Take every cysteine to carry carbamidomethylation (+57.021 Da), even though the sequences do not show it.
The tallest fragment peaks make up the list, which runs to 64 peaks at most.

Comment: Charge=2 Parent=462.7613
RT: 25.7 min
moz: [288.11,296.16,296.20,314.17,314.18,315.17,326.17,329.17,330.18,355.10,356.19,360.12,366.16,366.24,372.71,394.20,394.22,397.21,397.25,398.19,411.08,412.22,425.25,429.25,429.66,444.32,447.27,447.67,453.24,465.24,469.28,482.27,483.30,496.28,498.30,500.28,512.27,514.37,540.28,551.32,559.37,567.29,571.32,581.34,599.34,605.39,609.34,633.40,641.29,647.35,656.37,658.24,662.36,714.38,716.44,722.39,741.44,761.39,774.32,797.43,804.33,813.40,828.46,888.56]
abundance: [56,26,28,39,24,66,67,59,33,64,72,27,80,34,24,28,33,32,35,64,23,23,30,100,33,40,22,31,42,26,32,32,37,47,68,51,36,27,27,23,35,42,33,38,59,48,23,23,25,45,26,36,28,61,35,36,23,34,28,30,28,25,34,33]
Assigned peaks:
| m/z | ion |
|---|---|
| 315.17 | y3-NH3 |
| 326.17 | b3 |
| 397.25 | a4 |
| 412.22 | y4-NH3 |
| 425.25 | b4 |
| 429.25 | y4 |
| 496.28 | b5 |
| 500.28 | y5 |
| 599.34 | y6 |
| 714.38 | y7 |
| 761.39 | b8-NH3 |
Hits: {"PLDVAPQGK": "fairly confident"}
Mods: none
Monoisotopic mass: 923.5076 Da
Precursor error: +0.4 ppm
Cleavages seen: 4 of 8
Taxon: Escherichia coli
Specificity: one end was not made by the enzyme
Residues the ladder does not order: P1-L2, P6-K9

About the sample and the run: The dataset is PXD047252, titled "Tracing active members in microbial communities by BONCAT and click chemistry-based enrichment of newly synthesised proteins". Species in the dataset: Saccharomyces cerevisiae and Escherichia coli str. K-12 substr. W3110. Conditions of this sample: extract: newly synthesised protein eluate (amino acid-blocked streptavidin beads). The protease used was trypsin. The instrument in this experiment was Bruker Daltonics timsTOF series.